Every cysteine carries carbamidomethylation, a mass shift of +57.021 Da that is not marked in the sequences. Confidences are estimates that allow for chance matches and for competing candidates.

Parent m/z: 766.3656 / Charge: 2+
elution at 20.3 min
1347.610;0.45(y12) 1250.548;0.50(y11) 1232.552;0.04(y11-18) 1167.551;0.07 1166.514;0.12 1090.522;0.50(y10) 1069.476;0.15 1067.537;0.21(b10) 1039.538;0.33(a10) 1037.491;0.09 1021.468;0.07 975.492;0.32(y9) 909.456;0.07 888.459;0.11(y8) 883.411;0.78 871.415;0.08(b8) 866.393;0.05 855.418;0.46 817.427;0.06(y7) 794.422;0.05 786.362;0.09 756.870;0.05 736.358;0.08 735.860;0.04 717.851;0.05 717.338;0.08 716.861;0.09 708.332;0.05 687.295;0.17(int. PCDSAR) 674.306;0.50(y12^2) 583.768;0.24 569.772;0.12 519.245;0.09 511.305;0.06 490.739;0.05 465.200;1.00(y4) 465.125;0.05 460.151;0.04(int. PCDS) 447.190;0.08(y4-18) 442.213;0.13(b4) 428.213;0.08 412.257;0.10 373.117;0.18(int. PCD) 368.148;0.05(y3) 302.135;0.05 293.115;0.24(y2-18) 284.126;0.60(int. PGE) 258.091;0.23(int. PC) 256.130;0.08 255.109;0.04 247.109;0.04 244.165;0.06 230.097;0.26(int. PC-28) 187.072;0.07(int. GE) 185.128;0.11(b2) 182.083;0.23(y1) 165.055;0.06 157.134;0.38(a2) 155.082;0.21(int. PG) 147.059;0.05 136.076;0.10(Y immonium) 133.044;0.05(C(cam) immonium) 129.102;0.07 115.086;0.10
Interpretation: ALPCDSARPVPGEY
Estimated confidence: confident, 99%
Monoisotopic mass: 1530.7137 Da; Backbone bonds with an ion: 10 of 13; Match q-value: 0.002; Organism: Homo sapiens; Cleavage: one end was not made by the enzyme; Order not shown by the fragments: A1-L2, P9-V10, G12-E13

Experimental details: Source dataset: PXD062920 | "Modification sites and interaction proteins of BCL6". Sample from Homo sapiens. The study maps post-translational modification sites of the transcriptional repressor BCL6 and identifies its interacting proteins. BCL6 immunocomplexes were separated by gel, and the BCL6 band was excised and analysed by mass spectrometry. Sample conditions: material: BCL6 immunocomplex gel band; extract: BCL6 immunoprecipitation, in-gel trypsin digest; treatment: bait: BCL6. The digestion used trypsin. Instrument used: Orbitrap Fusion Lumos. Fragmentation used: HCD.